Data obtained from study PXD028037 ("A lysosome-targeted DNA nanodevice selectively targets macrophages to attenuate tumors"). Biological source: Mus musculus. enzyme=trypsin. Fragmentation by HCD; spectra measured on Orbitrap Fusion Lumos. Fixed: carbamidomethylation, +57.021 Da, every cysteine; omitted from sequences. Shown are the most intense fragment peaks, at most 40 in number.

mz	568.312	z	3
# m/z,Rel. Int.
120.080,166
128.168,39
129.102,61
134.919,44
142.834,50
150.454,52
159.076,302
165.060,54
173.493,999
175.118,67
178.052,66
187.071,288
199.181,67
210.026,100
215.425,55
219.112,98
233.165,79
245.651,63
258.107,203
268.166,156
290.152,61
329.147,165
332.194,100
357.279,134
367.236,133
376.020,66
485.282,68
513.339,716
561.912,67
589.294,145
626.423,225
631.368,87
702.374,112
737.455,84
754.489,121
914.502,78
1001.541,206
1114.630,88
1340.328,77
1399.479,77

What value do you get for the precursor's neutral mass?
Result 1701.914 Da; calc: (m/z − 1.00728) × 3.

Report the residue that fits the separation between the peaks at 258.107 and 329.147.
The spacing comes out at 71.040. That corresponds to alanine (A), residue mass 71.037.

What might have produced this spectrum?
DAAAFLLSCQIPGLVK
Certainty: 99%
Runners-up: none

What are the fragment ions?
y5	513.339
a2	159.076
b2	187.071
y6	626.423
y9	1001.541
b3	258.107
imm. F	120.080
b4	329.147
IPG internal	268.166
b6	589.294
y7	754.489
b7	702.374
AFL internal	332.194
AF internal	219.112
y10	1114.630
y7-NH3	737.455
y8	914.502
y1-H2O	129.102
AAF internal	290.152

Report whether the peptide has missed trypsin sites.
The peptide contains none.